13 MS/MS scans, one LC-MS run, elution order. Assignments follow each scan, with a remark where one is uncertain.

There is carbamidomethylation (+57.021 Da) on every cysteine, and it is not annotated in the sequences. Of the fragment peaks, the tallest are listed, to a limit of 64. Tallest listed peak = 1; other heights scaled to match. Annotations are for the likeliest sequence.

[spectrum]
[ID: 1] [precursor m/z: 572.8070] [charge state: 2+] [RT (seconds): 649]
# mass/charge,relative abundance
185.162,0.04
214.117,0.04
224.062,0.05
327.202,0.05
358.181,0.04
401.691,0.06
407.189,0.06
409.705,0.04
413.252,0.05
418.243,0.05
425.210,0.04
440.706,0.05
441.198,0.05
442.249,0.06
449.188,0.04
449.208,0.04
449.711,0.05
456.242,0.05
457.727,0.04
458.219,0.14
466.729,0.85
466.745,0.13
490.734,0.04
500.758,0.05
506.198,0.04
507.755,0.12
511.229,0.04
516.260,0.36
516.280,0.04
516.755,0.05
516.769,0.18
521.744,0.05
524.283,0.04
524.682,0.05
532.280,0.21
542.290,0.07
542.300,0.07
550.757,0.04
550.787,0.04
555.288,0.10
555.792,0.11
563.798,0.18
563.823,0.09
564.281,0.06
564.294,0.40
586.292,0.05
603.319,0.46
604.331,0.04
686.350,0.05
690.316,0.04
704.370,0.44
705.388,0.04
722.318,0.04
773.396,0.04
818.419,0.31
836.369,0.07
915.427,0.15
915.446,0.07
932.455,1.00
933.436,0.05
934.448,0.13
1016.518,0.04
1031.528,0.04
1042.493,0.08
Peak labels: none made
Top hit: none found
Measured neutral mass: 1143.599 Da

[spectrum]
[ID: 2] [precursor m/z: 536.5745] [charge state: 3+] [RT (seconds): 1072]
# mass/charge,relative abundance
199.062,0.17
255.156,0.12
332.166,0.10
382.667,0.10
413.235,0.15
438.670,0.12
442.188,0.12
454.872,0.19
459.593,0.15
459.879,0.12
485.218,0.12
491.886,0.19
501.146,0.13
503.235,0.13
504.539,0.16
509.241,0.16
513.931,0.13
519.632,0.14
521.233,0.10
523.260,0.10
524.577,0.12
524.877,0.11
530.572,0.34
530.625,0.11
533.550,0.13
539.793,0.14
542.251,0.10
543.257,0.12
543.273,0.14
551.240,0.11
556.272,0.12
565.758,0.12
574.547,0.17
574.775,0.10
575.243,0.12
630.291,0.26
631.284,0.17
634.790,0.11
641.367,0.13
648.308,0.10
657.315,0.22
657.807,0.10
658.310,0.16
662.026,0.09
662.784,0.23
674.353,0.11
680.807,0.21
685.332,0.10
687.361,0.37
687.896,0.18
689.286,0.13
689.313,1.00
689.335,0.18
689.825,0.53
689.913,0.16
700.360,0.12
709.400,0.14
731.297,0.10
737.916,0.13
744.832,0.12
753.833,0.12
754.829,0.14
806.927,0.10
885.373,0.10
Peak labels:
* 687.361 = y5
* 689.313 = y11^2
* 459.879 = y11^3
* 753.833 = y12^2 +E
* 731.297 = b12^2
* 523.260 = y4-NH3
* 565.758 = y9-H2O^2
* 657.315 = y11-CH4SO^2
* 680.807 = y11-NH3^2
* 744.832 = y12-H2O^2
* 442.188 = b4-H2O
* 530.572 = p-H2O^3
Top hit: TETQAM[Oxidation]NEFQHQK (0.90)
Formula: C66H102N20O25S
Backbone bonds with an ion: 4 of 12
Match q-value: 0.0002
Measured neutral mass: 1606.702 Da

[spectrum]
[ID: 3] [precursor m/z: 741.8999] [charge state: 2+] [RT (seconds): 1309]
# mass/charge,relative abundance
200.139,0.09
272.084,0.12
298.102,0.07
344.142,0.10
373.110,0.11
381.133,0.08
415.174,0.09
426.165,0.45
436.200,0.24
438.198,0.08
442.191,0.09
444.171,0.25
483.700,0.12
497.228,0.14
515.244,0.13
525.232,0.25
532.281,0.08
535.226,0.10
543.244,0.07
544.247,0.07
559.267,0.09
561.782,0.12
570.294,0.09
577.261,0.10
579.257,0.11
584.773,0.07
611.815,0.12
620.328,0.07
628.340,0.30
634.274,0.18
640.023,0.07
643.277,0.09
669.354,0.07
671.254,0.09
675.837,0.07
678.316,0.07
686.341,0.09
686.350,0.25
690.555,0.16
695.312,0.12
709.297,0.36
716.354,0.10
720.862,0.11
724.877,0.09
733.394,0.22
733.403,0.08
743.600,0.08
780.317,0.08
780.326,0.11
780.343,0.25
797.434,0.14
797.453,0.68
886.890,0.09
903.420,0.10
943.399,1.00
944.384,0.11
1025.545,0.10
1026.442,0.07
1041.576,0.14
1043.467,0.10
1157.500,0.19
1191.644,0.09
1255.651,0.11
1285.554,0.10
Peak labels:
* 797.453 = y7
* 1255.651 = y11
* 628.340 = y11^2
* 686.350 = b6
* 561.782 = b10^2
* 200.139 = a2
* 733.394 = p-NH3^2
Top hit: NISQDKPPQNITK (0.90)
Formula: C63H107N19O22
Backbone bonds with an ion: 3 of 12
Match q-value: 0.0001
Measured neutral mass: 1481.785 Da

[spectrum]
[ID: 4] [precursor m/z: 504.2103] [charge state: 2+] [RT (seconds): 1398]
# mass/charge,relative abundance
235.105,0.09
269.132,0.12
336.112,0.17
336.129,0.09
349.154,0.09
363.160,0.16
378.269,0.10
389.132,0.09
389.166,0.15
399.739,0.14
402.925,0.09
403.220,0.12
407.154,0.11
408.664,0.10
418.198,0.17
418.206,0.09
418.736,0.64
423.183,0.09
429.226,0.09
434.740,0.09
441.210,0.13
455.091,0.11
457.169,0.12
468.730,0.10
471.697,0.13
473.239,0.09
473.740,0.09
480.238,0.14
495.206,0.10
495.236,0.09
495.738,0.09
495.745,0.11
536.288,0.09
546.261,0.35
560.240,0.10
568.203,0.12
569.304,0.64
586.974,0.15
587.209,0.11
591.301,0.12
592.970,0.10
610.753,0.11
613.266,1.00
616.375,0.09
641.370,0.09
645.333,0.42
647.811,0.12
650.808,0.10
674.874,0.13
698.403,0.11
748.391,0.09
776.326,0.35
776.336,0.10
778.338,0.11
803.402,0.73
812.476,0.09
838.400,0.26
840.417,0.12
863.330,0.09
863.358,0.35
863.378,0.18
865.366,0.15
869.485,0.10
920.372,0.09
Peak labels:
* 613.266 = y5
* 776.326 = y6 +Y
* 863.358 = y7 +S
* 920.372 = y8 +G
* 423.183 = y7-H2O^2
* 495.206 = p-H2O^2
Top hit: SGSYGYDMK (0.80)
Measured neutral mass: 1006.406 Da

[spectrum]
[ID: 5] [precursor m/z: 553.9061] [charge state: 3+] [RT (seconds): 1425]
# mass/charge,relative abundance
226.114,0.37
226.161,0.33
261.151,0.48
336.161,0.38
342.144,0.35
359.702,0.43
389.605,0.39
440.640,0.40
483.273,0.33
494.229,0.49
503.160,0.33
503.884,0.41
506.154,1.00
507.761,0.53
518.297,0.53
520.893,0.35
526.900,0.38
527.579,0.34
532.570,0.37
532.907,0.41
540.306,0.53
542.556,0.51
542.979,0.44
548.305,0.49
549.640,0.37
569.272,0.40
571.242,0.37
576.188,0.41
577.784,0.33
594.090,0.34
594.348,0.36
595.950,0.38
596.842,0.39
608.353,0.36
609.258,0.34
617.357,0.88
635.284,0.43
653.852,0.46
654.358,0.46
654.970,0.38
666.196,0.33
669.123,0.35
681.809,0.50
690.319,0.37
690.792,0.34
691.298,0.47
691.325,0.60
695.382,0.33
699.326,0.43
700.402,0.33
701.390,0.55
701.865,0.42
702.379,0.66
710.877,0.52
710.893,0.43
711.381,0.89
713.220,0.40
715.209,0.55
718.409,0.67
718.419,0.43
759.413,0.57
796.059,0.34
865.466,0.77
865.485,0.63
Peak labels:
* 518.297 = y4
* 617.357 = y5 +V
* 718.409 = y6 +T
* 359.702 = y6^2
* 865.485 = y7 +F
* 577.784 = y9^2 +CE
* 635.284 = y10^2 +D
* 699.326 = y11^2 +Q
* 506.154 = b4
* 666.196 = b5 +C
* 700.402 = y6-H2O
* 701.390 = y6-NH3
* 569.272 = y9-NH3^2
* 690.319 = y11-H2O^2
* 532.570 = p-CH4SO^3
* 532.907 = p-CH4SO^3 13C
Top hit: DM[Oxidation]QDCEFTVENKK (0.99)
Formula: C67H106N18O27S2
Backbone bonds with an ion: 8 of 12
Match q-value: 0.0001
Measured neutral mass: 1658.696 Da

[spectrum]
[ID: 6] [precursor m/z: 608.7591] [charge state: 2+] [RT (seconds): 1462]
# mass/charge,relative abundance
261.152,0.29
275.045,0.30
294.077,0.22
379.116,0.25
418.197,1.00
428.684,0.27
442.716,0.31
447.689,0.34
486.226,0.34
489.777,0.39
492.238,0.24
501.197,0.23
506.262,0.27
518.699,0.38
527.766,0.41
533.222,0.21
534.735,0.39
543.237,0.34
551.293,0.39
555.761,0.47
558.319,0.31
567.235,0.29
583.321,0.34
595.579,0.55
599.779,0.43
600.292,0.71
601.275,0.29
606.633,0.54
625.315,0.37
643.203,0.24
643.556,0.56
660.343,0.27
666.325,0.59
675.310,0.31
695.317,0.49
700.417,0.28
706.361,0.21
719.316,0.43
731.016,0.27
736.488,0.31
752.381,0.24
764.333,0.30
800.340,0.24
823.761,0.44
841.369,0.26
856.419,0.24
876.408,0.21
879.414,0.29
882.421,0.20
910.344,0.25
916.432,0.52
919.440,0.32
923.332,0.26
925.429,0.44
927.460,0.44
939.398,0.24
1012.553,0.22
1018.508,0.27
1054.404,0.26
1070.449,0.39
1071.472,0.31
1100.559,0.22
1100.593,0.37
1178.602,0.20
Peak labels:
* 492.238 = y4
* 925.429 = y8
* 543.237 = y9^2 +C
* 379.116 = b3 +MCS
* 534.735 = y9-NH3^2
* 923.332 = b8-H2O
Top hit: MCSFAQESTR (0.55)
Measured neutral mass: 1215.504 Da

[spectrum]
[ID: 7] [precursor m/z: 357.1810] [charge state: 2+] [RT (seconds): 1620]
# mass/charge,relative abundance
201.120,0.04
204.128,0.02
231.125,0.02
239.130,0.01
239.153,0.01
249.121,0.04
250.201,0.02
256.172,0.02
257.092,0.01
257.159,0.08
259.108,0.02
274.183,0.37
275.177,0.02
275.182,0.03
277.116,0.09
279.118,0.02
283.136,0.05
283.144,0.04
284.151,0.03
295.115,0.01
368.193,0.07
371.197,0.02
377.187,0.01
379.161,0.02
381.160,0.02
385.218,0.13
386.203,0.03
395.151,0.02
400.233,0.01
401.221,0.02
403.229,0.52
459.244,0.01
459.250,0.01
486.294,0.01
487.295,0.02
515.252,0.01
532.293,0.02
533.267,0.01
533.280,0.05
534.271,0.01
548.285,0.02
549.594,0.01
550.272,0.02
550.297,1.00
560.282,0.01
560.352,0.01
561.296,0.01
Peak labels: none made
Top hit: none found
Measured neutral mass: 712.347 Da

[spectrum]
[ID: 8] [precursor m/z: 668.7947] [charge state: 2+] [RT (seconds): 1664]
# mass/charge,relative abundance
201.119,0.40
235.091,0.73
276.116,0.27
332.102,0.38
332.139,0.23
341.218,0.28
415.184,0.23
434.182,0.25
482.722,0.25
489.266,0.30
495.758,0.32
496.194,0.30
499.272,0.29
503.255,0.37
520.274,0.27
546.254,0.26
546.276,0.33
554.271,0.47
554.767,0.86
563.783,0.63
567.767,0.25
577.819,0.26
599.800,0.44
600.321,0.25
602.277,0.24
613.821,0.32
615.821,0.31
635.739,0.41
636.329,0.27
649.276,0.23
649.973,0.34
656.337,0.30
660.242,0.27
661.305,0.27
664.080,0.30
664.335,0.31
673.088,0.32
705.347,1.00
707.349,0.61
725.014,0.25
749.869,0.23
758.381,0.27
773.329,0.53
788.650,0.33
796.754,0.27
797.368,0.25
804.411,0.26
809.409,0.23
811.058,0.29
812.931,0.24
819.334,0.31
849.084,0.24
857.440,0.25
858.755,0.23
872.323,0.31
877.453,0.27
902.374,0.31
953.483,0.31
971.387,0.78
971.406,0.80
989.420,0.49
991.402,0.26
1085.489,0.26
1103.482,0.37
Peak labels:
* 235.091 = y2 +TD
* 341.218 = b3 +LVQ
* 773.329 = b7
* 902.374 = b8 +E
* 971.387 = b9-H2O
Top hit: LVQDDSDESITD (0.85)
Formula: C53H85N13O27
Backbone bonds with an ion: 4 of 11
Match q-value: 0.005
Measured neutral mass: 1335.575 Da

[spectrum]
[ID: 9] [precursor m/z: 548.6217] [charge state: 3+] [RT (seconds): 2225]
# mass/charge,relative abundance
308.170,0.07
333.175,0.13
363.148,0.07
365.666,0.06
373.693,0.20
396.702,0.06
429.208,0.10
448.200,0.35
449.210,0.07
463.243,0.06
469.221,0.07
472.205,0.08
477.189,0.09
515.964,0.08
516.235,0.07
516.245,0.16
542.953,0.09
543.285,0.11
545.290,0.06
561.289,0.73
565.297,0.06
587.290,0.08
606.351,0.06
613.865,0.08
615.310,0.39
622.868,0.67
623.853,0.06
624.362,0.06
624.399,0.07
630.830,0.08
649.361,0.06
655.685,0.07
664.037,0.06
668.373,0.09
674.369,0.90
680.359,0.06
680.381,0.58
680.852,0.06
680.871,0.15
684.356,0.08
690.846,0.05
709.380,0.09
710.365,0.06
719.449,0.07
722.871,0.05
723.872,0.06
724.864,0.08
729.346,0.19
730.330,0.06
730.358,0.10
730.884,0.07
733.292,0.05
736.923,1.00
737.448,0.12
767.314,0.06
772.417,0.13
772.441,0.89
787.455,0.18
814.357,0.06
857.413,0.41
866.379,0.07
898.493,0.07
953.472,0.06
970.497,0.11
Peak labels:
* 333.175 = y3 +ADK
* 448.200 = y4 +D
* 561.289 = y5 +I
* 674.369 = y6 +I
* 787.455 = y7 +L
* 516.245 = b4
* 615.310 = b5 +V
* 729.346 = b6 +N
* 857.413 = b7 +Q
* 429.208 = b7^2
* 970.497 = b8 +L
* 543.285 = y5-H2O
* 898.493 = y8-NH3
* 953.472 = b8-NH3
* 542.953 = p-NH3^3
* 472.205 = int. EEVN
Top hit: TREEVNQLIIDADK (0.99)
Formula: C69H118N20O26
Backbone bonds with an ion: 8 of 13
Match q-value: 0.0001
Measured neutral mass: 1642.843 Da

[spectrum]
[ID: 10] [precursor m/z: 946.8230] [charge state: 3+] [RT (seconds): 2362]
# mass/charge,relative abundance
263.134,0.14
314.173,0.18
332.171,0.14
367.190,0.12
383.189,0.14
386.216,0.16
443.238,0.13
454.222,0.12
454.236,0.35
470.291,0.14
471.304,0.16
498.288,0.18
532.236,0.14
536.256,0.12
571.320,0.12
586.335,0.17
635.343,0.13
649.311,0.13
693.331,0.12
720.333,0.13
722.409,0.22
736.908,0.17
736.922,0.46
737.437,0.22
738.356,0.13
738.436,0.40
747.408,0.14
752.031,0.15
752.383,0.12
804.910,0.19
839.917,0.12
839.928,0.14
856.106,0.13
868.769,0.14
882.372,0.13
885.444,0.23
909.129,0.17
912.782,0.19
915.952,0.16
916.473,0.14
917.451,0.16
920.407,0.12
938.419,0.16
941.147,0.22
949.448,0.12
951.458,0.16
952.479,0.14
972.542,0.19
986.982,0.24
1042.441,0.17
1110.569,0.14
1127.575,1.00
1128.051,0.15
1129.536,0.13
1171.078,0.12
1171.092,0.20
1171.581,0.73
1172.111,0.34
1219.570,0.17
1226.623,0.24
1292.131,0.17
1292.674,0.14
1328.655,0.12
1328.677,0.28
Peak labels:
* 915.952 = y17^2
* 951.458 = y18^2 +A
* 986.982 = y19^2 +A
* 1127.575 = y22^2 +PAL
* 1171.078 = y23^2 +S
* 1292.131 = y25^2 +EL
* 885.444 = y26^3 +A
* 498.288 = b5
* 941.147 = p-NH3^3
Top hit: IAAELSPALAASNQTATSREDHVMAVGK (0.60)
Measured neutral mass: 2837.447 Da

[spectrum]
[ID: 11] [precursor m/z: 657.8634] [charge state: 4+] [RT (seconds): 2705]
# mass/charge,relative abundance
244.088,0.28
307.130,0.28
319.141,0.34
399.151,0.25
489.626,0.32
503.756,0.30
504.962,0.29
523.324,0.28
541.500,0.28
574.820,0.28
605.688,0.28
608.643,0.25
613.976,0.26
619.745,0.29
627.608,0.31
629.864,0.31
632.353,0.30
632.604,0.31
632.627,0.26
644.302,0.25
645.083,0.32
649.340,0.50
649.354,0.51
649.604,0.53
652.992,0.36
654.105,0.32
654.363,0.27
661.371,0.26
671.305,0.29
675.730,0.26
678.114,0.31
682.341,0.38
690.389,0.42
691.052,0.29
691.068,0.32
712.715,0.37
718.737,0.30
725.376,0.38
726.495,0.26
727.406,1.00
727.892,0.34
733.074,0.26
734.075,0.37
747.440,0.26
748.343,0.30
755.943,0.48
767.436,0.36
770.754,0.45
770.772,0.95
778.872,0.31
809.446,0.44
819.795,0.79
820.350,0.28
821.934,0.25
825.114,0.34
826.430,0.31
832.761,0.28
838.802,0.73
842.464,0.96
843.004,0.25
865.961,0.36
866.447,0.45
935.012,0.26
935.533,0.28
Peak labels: none made
Top hit: no confident match
Measured neutral mass: 2627.424 Da

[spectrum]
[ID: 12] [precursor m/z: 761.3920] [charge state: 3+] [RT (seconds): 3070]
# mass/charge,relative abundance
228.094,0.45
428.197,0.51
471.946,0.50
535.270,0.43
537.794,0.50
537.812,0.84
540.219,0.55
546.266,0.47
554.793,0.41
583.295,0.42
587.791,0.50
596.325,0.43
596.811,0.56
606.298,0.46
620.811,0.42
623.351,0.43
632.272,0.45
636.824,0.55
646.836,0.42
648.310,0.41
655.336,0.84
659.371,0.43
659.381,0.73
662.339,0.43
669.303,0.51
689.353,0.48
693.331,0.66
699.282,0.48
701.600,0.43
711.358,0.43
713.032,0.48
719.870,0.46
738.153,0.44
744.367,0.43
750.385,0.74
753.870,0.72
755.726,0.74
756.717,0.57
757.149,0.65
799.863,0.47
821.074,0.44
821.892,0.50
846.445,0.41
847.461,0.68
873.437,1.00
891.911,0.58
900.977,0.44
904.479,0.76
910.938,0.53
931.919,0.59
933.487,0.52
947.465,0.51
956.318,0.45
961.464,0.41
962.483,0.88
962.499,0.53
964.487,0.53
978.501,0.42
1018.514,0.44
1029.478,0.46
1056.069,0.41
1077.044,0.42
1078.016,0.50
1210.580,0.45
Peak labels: none made
Top hit: unidentified
Measured neutral mass: 2281.154 Da

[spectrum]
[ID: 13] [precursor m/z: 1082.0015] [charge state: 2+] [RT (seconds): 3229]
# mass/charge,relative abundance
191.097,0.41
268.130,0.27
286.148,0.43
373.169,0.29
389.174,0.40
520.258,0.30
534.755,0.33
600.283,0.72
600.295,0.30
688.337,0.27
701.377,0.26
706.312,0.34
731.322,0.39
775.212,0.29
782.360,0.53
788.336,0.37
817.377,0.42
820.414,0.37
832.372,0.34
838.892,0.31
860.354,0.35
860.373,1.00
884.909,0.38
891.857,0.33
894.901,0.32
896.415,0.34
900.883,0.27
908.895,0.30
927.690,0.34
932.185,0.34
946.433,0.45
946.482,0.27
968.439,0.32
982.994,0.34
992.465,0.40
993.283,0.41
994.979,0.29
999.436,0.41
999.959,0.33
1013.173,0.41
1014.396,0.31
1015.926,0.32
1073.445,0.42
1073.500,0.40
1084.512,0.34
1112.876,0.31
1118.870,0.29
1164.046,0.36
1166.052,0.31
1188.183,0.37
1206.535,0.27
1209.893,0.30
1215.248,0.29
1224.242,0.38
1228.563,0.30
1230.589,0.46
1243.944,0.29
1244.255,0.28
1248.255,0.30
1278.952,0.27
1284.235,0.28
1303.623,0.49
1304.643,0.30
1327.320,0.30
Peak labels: none made
Top hit: unknown
Measured neutral mass: 2161.988 Da

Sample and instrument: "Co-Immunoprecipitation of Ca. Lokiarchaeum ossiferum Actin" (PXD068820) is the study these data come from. Sample organism: Candidatus Lokiarchaeum ossiferum. The sample: material: formaldehyde-crosslinked cell lysate; treatment: anti-Lokiactin antibody pull-down; extract: immunoprecipitation, on-bead digest. Proteolysis: trypsin. Instrument for these spectra: timsTOF HT.